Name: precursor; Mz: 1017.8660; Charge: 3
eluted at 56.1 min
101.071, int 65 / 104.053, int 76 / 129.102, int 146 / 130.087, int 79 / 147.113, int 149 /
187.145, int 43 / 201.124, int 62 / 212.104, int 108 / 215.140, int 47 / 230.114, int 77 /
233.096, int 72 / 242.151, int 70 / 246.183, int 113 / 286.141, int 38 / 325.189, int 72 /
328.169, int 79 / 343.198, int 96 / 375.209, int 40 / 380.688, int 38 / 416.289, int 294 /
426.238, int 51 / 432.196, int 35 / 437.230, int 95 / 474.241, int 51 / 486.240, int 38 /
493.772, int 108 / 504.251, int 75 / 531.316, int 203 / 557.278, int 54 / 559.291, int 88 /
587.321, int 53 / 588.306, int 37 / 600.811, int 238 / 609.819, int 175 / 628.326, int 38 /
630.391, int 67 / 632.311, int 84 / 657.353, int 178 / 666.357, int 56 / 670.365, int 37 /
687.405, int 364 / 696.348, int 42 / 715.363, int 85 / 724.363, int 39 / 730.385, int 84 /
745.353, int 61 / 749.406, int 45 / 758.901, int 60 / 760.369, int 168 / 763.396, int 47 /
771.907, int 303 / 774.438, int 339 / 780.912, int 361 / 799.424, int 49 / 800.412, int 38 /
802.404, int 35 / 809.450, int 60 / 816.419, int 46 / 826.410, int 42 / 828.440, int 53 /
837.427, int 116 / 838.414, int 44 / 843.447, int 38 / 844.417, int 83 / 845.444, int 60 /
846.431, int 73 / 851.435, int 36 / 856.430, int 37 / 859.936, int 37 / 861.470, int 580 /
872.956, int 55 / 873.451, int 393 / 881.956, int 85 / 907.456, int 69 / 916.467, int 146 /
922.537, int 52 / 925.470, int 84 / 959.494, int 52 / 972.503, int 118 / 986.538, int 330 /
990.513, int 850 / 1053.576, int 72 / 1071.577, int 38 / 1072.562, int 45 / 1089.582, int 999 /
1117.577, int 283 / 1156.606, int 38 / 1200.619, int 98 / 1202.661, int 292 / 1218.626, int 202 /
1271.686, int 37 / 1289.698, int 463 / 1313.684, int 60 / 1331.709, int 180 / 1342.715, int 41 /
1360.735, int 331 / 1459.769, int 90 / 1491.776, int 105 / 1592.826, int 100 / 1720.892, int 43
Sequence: KM(ox)VEQQILMTLQTMASLVESSGVDGLVK
Estimated probability: 50%
Also possible: KM(ox)VEQQILMTLQTMASIVESSGVDGLVK 50%
These differ only by I and L, which have the same mass.
Observed mass: 3050.576 Da
Ions assigned (best match): 101.071: Imm-Q, 104.053: Imm-M, 129.102: y1-H2O, 130.087: y1-NH3, 147.113: y1, 187.145: internal TL-CO, 201.124: internal SL, 212.104: internal QT-H2O, 215.140: internal TL, 230.114: internal QT, 233.096: internal MT, 242.151: internal QI, 246.183: y2, 286.141: internal DGL, 325.189: internal TLQ-H2O, 343.198: internal TLQ, 375.209: b3, 380.688: b6(2+), 416.289: y4, 437.230: b7(2+), 474.241: internal MTLQ, 486.240: b4-H2O, 493.772: b8(2+), 504.251: b4, 531.316: y5, 559.291: b9(2+), 600.811: b10-H2O(2+), 609.819: b10(2+), 632.311: b5, 657.353: b11-H2O(2+), 666.357: b11(2+), 687.405: y7, 730.385: b12(2+), 760.369: b6, 771.907: b13-H2O(2+), 774.438: y8, 780.912: b13(2+), 809.450: b7-CH4SO, 837.427: b14-H2O(2+), 846.431: b14(2+), 856.430: b7-NH3, 861.470: y9, 873.451: b7, 881.956: b15(2+), 916.467: b16-H2O(2+), 922.537: b8-CH4SO, 925.470: b16(2+), 959.494: y19-NH3(2+), 972.503: y10-H2O, 986.538: b8, 990.513: y10, 1053.576: b9-CH4SO, 1071.577: y11-H2O, 1072.562: y11-NH3, 1089.582: y11, 1117.577: b9, 1200.619: b10-H2O, 1202.661: y12, 1218.626: b10, 1271.686: y13-H2O, 1289.698: y13, 1331.709: b11, 1342.715: y14-H2O, 1360.735: y14, 1459.769: b12, 1491.776: y15, 1592.826: y16, 1720.892: y17

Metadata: The study's record names Nitratidesulfovibrio vulgaris str. Hildenborough and Methanococcus maripaludis S2. Sample conditions: treatment: monoculture; material: whole cells; medium: CCMA medium, anaerobic, 37 °C; time: stationary phase. Enzymatic digestion was performed using trypsin. Data were collected with HCD fragmentation on Orbitrap Exploris 480.